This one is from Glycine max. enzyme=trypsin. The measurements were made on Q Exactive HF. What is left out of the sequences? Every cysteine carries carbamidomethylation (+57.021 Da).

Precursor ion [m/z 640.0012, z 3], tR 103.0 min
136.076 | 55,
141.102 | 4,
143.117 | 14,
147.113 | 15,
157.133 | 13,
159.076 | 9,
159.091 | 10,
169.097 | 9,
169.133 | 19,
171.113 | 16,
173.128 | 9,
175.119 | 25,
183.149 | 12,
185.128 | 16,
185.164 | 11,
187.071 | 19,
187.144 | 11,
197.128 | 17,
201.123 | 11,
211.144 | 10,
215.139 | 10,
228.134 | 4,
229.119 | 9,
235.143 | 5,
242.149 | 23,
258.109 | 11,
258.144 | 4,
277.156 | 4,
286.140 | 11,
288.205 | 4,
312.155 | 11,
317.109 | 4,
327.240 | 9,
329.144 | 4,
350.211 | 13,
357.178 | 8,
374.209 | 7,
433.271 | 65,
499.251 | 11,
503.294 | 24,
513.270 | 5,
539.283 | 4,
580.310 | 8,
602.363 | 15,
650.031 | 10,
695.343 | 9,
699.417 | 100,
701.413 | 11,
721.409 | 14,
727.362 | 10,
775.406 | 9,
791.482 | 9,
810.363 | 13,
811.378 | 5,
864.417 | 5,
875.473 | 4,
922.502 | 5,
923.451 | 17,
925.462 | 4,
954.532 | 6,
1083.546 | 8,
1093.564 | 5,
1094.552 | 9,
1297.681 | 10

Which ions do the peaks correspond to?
{"699.417": "y6", "136.076": "imm Y", "175.119": "y1", "503.294": "y4", "242.149": "b3", "171.113": "b2", "602.363": "y5", "143.117": "a2", "350.211": "y6²⁺", "258.109": "int. AAD", "499.251": "b6", "727.362": "b8", "357.178": "b4", "329.144": "int. AADA", "288.205": "y2"}

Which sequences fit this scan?
VAADAALDYTDIPVSQIR, probability 99%

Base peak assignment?
What appears at m/z 699.417 is y6, namely the last 6 residues (PVSQIR), charge 1+.

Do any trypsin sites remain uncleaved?
Missed sites: 0.